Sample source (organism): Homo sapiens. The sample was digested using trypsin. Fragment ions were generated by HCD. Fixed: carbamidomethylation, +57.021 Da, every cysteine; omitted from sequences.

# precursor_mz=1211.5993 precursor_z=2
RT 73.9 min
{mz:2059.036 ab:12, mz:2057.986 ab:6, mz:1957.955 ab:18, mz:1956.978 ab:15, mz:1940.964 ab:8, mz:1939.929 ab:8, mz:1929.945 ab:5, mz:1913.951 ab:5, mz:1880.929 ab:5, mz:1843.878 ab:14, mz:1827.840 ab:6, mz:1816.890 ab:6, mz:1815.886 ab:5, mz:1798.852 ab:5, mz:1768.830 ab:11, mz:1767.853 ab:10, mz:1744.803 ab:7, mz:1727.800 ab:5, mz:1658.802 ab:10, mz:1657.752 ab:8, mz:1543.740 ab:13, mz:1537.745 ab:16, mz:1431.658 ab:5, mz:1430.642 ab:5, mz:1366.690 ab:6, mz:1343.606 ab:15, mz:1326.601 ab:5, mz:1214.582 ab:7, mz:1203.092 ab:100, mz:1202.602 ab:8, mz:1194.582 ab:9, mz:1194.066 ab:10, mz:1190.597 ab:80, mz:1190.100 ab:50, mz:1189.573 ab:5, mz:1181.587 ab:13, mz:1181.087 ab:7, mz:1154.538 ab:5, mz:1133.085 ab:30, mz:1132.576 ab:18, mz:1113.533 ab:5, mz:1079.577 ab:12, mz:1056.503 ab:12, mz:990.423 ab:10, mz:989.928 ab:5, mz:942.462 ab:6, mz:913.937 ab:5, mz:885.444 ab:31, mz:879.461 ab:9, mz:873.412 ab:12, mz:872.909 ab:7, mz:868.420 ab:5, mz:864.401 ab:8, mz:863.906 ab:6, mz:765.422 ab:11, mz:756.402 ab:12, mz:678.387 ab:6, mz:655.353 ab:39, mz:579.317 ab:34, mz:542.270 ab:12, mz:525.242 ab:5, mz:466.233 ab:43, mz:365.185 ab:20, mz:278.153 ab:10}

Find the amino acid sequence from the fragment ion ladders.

In neutral form, the 2+ precursor at m/z 1211.5993 has a mass of 2421.184 Da.

The y series goes from the C-terminus, and its starting value is water plus a proton (19.018):
y2 278.153: +259.135 = a gap (could be K + M, in either order)
y3 365.185: +87.032 = S
y4 466.233: +101.048 = T
y5 579.317: +113.084 = L/I
y6 678.387: +99.070 = V
y7 765.422: +87.035 = S
y8 879.461: +114.039 = N
y10 1079.577: +200.116 = a gap (could be L/I + S, or T + V, in either order)
y 1366.690: +287.113 = a gap (could be T + W, in either order)
y 1537.745: +171.055 = a gap (could be G + N, in either order)
y 1767.853: +230.108 = a gap (could be E + T, or M + V, in either order)
y 1880.929: +113.076 = L/I
Step from the final y ion to the whole peptide (MH+): 541.26 = residues left unassigned

b series (read from the N-terminus; start 1.007, a proton):
b 542.270: +541.263 = residues left unassigned
b 655.353: +113.083 = L/I
b 756.402: +101.049 = T
b 885.444: +129.042 = E
b 942.462: +57.018 = G
b 1056.503: +114.041 = N
b 1113.533: +57.030 = G
b 1214.582: +101.049 = T
b 1343.606: +129.024 = E
b 1430.642: +87.036 = S
b 1543.740: +113.098 = L/I
b 1744.803: +201.063 = a gap (could be N + S, in either order)
b 1843.878: +99.075 = V
b 1956.978: +113.100 = L/I

From these steps alone: {541.263}LTEGNGTESLNSVLTS{259.135}. Read L as L or I.

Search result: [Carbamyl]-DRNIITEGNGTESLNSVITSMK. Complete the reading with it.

541.263 Da is [Carbamyl]-DRNI, whose residues add up to 541.261.
259.135 Da is MK, whose residues add up to 259.135.
Peptide mass: 2421.181 Da (calculated).

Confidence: very high, 99%
Peaks accounted for:
| m/z | ion |
|---|---|
| 1203.092 | prec-17(2+) |
| 1190.597 | y11-18 |
| 466.233 | y4 |
| 655.353 | b5 |
| 579.317 | y5 |
| 885.444 | b7 |
| 1133.085 | y21(2+)+i |
| 365.185 | y3 |
| 1132.576 | y21(2+) |
| 1537.745 | y15 |
| 1343.606 | b12 |
| 1956.978 | b18 |
| 1843.878 | b17 |
| 1543.740 | b14 |
| 542.270 | b4 |
| 1079.577 | y10 |
| 1056.503 | b9 |
| 873.412 | b16(2+)+i |
| 756.402 | b6 |
| 765.422 | y7 |
| 278.153 | y2 |
| 1767.853 | y17 |
| 879.461 | y8 |
| 1202.602 | prec-18(2+) |
| 1939.929 | b18-17 |
| 1657.752 | b15 |
| 864.401 | b16-17(2+) |
| 1214.582 | b11 |
| 872.909 | b16(2+) |
| 1744.803 | b16 |
| 2057.986 | b19 |
| 1816.890 | a17+i |
| 1366.690 | y13 |
| 678.387 | y6 |
| 942.462 | b8 |
| 863.906 | b16-18(2+) |
| 1113.533 | b10 |
| 1880.929 | y18 |
| 913.937 | b17-17(2+) |
| 525.242 | b4-17 |
| 1815.886 | a17 |
| 1727.800 | b16-17 |
| 868.420 | b7-17 |
| 1326.601 | b12-17 |
| 1430.642 | b13 |